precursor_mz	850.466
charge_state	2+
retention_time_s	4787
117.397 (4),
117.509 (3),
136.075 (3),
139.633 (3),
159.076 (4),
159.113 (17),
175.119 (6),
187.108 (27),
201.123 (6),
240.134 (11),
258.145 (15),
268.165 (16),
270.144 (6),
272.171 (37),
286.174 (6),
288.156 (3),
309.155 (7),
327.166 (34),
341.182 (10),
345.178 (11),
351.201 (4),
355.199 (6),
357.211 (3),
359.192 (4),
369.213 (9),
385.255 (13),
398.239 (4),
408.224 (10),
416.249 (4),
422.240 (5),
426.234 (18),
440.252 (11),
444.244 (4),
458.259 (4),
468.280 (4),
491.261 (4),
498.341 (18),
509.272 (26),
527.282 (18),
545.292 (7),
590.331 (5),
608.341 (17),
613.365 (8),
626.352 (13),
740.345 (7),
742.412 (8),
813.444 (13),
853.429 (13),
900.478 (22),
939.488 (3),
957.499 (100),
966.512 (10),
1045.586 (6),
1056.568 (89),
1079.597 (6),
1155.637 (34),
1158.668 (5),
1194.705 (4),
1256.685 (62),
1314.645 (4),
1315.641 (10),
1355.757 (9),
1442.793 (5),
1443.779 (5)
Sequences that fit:
1. SVASVTVVGSAEDLLPR (0.99)
Formula: C73H126N20O26; Share of listed intensity explained: 73%; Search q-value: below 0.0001; Protein's organism: Paracoccus denitrificans; Neutral mass: 1698.917 Da
Labelled peaks: y9 = 957.499 | y10 = 1056.568 | y12 = 1256.685 | y2 = 272.171 | y11 = 1155.637 | b4-H2O = 327.166 | b2 = 187.108 | y8 = 900.478 | b5-H2O = 426.234 | b6-H2O = 527.282 | y4 = 498.341 | a2 = 159.113 | b3 = 258.145 | y3 = 385.255 | y7 = 813.444 | b7-H2O = 626.352 | b4 = 345.178 | b3-H2O = 240.134 | y13 = 1355.757 | y6 = 742.412 | y5 = 613.365 | b6 = 545.292 | y1 = 175.119 | int(SVT-H2O) = 270.144 | int(VT) = 201.123 | y14 = 1442.793 | int(ASVT) = 359.192 | a5 = 416.249 | b5 = 444.244 | int(AS) = 159.076 | y9-H2O = 939.488 | int(SVT) = 288.156 | int(VASV) = 357.211

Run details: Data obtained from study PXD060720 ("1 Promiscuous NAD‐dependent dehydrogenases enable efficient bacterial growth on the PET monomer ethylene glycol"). Sample: Paracoccus denitrificans SD1. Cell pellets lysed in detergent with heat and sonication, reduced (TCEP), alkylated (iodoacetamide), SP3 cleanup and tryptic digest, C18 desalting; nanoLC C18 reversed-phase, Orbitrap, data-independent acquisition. Sample conditions: material: cells. Enzyme used for proteolysis: trypsin. Instrument = Orbitrap Exploris 480; fragmentation = HCD.